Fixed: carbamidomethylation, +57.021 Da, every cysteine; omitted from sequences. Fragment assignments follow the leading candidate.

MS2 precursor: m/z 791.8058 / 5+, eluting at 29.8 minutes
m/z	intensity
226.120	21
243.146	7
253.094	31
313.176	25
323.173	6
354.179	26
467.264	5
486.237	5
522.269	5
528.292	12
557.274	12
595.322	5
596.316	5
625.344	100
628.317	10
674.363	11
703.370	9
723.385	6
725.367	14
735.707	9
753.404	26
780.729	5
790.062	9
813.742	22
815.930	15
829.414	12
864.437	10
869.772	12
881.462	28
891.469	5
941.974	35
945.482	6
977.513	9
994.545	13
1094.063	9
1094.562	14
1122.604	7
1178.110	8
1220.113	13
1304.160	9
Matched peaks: y4 = 528.292, y5 +P = 625.344, y5²⁺ = 313.176, y6 +Q = 753.404, y7 +Q = 881.462, y8 +L = 994.545, y9 +Q = 1122.604, y11²⁺ +PQ = 674.363, b2 +DH = 253.094, b14²⁺ = 829.414, b16²⁺ +PQ = 941.974, b16³⁺ = 628.317, b19³⁺ +PPQ = 735.707, b20³⁺ +Y = 790.062, b21²⁺ +A = 1220.113, b21³⁺ = 813.742, b23²⁺ +PA = 1304.160, b23³⁺ = 869.772, y7-NH3 = 864.437, y8-NH3 = 977.513, int(QP) = 226.120, int(PQP) = 323.173, int(QPQ) = 354.179, int(PLQQ) = 467.264, int(PPQY) = 486.237, int(PAPQQ) = 522.269, int(PPQYA) = 557.274, int(PQQLQ) = 595.322, int(PQQLQQ) = 723.385
Match: DHPPTLPLQQHQHQPQPPQYAPAPQQLQQPPQQR selected as M+1, probability 90%
Modified residues: none
Molecular formula: C175H265N55O51
Theoretical neutral mass: 3952.9833 Da
Explained intensity: 84%
Bonds covered: 13 of 33
Protein's organism: Homo sapiens
Neutral mass: 3953.993 Da (M+1 peak)
Order taken from the database: D1-H2, P3-Q14, P15-Q16, P17-Q19, P22-A23, P24-Q25, P31-R34

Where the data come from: The sample material stems from Homo sapiens. Fragmentation used: HCD.